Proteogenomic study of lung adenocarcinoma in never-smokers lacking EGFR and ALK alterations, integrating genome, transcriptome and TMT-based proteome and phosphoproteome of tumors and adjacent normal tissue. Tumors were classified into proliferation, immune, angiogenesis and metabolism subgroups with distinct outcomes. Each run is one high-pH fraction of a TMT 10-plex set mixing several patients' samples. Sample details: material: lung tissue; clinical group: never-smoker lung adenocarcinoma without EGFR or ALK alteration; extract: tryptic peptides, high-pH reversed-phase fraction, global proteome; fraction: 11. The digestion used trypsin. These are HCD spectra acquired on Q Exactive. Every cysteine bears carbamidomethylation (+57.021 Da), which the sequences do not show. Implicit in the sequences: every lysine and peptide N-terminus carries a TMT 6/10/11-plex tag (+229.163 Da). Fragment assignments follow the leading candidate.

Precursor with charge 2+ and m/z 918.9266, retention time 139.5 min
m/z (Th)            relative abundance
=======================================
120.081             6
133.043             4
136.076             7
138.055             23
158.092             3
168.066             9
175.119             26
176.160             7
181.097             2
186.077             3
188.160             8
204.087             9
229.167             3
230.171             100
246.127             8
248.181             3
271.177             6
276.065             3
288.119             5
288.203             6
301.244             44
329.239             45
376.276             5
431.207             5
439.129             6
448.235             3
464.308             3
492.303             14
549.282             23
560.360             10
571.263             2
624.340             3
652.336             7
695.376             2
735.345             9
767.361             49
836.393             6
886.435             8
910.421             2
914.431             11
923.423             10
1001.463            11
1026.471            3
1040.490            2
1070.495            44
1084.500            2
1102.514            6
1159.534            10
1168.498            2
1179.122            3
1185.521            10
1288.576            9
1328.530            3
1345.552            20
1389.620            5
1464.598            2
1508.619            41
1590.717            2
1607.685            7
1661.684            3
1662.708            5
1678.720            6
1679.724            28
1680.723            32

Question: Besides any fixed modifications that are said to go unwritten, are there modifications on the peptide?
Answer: No modifications to list.

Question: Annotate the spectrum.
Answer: 175.119 (y_1 +R) | 288.203 (y_2 +I) | 448.235 (y_3 +C) | 549.282 (y_4 +T) | 735.345 (y_6 +GE) | 836.393 (y_7 +T) | 923.423 (y_8 +S) | 1070.495 (y_9 +F) | 1185.521 (y_10 +D) | 1345.552 (y_11 +C) | 1508.619 (y_12 +Y) | 329.239 (b_1 +V) | 492.303 (b_2 +Y) | 652.336 (b_3 +C) | 767.361 (b_4 +D) | 914.431 (b_5 +F) | 1001.463 (b_6 +S) | 1102.514 (b_7 +T) | 1159.534 (b_8 +G) | 1288.576 (b_9 +E) | 1389.620 (b_10 +T) | 158.092 (y_1-NH3) | 271.177 (y_2-NH3) | 431.207 (y_3-NH3) | 1168.498 (y_10-NH3) | 1328.530 (y_11-NH3) | 1084.500 (b_7-H2O) | 301.244 (a_1) | 464.308 (a_2) | 624.340 (a_3) | 886.435 (a_5) | 910.421 (prec-NH3++) | 276.065 (int. CD) | 288.119 (int. TGE) | 439.129 (int. YCD) | 120.081 (immonium F) | 133.043 (immonium C(cam)) | 136.076 (immonium Y) | 230.171 (tag ion)

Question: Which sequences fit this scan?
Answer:
#1 VYCDFSTGETCIR (confident, 99%)

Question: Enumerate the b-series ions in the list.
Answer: b1, b2, b3, b4, b5, b6, b7, b8, b9 and b10.